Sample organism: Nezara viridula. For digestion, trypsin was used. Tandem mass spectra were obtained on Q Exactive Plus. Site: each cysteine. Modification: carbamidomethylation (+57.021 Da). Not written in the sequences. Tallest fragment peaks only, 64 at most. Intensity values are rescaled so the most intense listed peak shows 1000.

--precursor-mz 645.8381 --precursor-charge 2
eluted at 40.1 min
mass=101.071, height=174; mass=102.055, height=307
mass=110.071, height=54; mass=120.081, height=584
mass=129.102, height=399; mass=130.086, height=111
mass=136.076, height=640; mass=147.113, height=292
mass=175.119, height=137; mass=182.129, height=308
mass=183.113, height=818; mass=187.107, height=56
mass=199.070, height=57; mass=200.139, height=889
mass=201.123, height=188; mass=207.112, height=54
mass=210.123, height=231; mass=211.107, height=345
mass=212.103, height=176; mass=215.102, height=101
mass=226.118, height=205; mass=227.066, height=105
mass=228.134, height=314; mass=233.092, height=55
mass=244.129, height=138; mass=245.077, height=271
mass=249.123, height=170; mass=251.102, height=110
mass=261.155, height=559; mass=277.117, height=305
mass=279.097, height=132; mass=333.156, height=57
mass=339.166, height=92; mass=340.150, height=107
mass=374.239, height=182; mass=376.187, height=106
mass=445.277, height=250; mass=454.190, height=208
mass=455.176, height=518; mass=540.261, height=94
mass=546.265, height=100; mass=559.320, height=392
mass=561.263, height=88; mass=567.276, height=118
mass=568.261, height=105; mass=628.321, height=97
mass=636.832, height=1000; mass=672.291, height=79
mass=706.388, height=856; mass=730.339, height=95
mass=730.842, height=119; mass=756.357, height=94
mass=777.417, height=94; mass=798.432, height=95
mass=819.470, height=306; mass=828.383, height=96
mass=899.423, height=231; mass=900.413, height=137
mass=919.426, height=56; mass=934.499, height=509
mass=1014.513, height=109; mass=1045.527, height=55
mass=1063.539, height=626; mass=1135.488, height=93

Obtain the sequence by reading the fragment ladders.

The uncharged mass of the precursor at m/z 645.8381 (2+) is 1289.662 Da.

y fragments, read from the C-terminus, starting with one water and one proton (19.018):
y1 147.113: +128.095 = K
y2 261.155: +114.042 = N
y3 374.239: +113.084 = L/I
y4 445.277: +71.038 = A
y5 559.320: +114.043 = N
y6 706.388: +147.068 = F
y7 819.470: +113.082 = L/I
y8 934.499: +115.029 = D
y9 1063.539: +129.040 = E
Spacing between the final y ion and MH+: 227.13 = maybe A + R, or L/I + N, or Q + V; order not shown

Result: [227.13 Da]EDLFNALNK, incomplete where a mass is shown. I and L are not distinguished.

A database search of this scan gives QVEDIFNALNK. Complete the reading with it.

QV weighs 227.127, for the gap of 227.13.
Peptide mass: 1289.662 Da (calculated).

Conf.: 0.99
Peak annotations: 147.113 is y1 +K; 261.155 is y2 +N; 374.239 is y3 +L; 445.277 is y4 +A; 559.320 is y5 +N; 706.388 is y6 +F; 819.470 is y7 +I; 934.499 is y8 +D; 1063.539 is y9 +E; 228.134 is b2 +QV; 129.102 is y1-H2O; 130.086 is y1-NH3; 244.129 is y2-NH3; 1045.527 is y9-H2O; 210.123 is b2-H2O; 211.107 is b2-NH3; 339.166 is b3-H2O; 340.150 is b3-NH3; 454.190 is b4-H2O; 455.176 is b4-NH3; 567.276 is b5-H2O; 568.261 is b5-NH3; 828.383 is b7-H2O; 899.423 is b8-H2O; 900.413 is b8-NH3; 101.071 is a1; 200.139 is a2; 636.832 is precursor-H2O^2; 227.066 is internal-ED-H2O; 245.077 is internal-ED; 333.156 is internal-FNA; 376.187 is internal-DIF; 102.055 is E immonium; 120.081 is F immonium